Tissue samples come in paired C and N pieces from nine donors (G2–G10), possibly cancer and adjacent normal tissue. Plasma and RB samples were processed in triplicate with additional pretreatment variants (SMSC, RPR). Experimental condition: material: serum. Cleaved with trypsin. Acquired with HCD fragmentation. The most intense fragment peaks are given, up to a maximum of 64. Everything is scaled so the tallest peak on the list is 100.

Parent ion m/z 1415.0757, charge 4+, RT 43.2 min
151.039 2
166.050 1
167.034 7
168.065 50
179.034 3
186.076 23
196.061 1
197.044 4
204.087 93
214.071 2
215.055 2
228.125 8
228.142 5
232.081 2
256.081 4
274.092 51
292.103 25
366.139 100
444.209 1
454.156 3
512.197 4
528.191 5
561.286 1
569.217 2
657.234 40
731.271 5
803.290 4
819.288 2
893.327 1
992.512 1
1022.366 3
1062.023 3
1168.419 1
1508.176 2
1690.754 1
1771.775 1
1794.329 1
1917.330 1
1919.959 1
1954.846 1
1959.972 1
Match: unknown
Measured neutral mass: 5656.274 Da